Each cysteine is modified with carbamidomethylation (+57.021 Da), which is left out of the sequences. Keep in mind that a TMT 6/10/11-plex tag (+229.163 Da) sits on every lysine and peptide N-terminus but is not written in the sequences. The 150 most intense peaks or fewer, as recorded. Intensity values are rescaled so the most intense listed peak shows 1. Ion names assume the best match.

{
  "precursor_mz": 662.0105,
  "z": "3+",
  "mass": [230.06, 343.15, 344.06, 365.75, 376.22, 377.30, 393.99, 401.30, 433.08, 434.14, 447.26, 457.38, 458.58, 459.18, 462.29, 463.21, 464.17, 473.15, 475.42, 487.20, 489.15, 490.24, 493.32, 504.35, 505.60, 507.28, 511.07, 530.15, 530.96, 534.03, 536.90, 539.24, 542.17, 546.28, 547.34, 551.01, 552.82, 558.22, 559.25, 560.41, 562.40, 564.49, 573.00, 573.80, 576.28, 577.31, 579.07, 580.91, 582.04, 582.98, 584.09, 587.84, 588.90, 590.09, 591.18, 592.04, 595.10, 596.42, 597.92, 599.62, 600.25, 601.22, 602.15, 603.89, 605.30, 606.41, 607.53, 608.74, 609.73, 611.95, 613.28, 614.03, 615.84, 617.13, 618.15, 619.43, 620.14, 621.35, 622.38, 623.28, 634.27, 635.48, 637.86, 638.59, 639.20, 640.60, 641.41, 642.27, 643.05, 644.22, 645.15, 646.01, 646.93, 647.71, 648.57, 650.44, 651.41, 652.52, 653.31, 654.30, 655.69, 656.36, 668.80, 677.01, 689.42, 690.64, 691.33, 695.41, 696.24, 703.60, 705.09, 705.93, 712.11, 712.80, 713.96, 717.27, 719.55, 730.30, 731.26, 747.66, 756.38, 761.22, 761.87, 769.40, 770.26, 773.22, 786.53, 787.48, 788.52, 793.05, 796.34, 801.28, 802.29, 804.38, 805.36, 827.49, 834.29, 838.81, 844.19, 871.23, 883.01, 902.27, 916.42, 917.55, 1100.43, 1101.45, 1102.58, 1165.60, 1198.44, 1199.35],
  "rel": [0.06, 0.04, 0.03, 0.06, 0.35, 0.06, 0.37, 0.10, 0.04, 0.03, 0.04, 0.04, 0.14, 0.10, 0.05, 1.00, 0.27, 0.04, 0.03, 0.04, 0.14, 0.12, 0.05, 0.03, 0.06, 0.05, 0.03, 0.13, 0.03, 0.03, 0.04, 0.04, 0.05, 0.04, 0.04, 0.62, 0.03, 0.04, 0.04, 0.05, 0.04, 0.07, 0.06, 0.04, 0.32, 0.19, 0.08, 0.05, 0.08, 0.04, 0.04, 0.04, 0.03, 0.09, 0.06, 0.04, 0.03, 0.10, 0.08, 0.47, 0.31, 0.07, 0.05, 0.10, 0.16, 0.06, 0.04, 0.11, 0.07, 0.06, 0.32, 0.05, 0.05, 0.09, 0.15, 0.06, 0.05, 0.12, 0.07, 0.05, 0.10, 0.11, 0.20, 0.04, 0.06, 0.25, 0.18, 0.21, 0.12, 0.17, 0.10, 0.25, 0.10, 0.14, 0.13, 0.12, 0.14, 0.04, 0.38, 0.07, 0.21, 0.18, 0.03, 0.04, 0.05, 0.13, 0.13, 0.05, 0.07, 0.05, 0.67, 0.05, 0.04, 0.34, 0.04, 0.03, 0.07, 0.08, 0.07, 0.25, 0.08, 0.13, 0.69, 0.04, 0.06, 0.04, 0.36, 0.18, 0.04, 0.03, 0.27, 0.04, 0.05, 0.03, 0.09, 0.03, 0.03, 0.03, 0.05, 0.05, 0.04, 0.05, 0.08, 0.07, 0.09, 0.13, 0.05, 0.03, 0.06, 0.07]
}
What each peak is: y2 = 463.21, b10++ = 705.09, b8-H3PO4++ = 551.01, y5++ = 393.99, y5 = 786.53, y1 = 376.22, b11-H3PO4++ = 712.80, y3 = 576.28, b8++ = 600.25, y2 isotope = 464.17, b10-H3PO4++ = 655.69, y5 isotope = 787.48, b6++ = 458.58, b11++ = 761.22, y10-H3PO4++ = 635.48, b5++ = 401.30, b8-H3PO4 = 1100.43, b3 = 617.13, b12++ = 805.36, b4 = 730.30, b6 = 916.42, b8 = 1198.44, y1 isotope = 377.30, y4 = 689.42, b7-H3PO4++ = 493.32
Peptide call: SHYLADS[Phospho]DPLISK (confidence 99%)
Mods: phosphorylation on S7 | Monoisotopic mass: 1983.0120 Da | Matched intensity: 36% | Bonds covered: 9 of 12 | Source protein: Actin-binding LIM protein 3 (ABLIM3, O94929) | Species: Homo sapiens | Observed mass: 1983.010 Da

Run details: The sample comes from Homo sapiens. The sample: material: liver biopsy; clinical group: chronic hepatitis C virus infection; treatment: before and after direct-acting antiviral therapy mixed in TMT plex. Recorded on Orbitrap Fusion. MS2 resolution: low (0.5 m/z tolerance).